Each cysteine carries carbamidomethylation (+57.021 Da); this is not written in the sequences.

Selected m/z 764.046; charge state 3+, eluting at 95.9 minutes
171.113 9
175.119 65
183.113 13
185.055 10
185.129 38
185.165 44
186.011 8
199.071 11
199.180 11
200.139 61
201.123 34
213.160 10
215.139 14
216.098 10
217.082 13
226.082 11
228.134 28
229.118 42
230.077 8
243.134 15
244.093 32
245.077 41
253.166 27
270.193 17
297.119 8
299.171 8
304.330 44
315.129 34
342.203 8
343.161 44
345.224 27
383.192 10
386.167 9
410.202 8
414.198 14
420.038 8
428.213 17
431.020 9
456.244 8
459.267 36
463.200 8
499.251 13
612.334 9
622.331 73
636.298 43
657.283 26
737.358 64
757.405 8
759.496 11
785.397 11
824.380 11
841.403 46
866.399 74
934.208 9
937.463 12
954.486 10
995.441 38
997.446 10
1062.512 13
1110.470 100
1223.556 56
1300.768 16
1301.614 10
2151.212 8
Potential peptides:
1. AINEALNDLLIDEEDYNGLR [0.99]
Modified residues: none | Elemental formula: C98H156N26O37 | Theoretical neutral mass: 2289.1125 Da | Bonds covered: 16 of 19 | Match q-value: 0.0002 | Observed mass: 2289.116 Da
Ions assigned: y9+ 1110.470, y7+ 866.399, y5+ 622.331, y1+ 175.119, y6+ 737.358, int. IN-CO 200.139, y10+ 1223.556, b8+ 841.403, int. LND 343.161, int. DL 229.118, int. DE 245.077, y8+ 995.441, b2+ 185.129, y4+ 459.267, int. NEA 315.129, int. DL-CO 201.123, int. NE 244.093, int. IN 228.134, y3+ 345.224, y2-H2O+ 270.193, b4+ 428.213, int. ALND 414.198, int. DE-CO 217.082, b5+ 499.251, b9-NH3+ 937.463, int. NE-H2O 226.082, b8-NH3+ 824.380, int. NE-CO 216.098, b9+ 954.486, int. GL 171.113, b6+ 612.334, b4-H2O+ 410.202, int. DLL 342.203, int. NEA-H2O 297.119, int. ND 230.077, b3+ 299.171, int. LNDL 456.244

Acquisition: The sample was digested using trypsin. The instrument in this experiment was Q Exactive.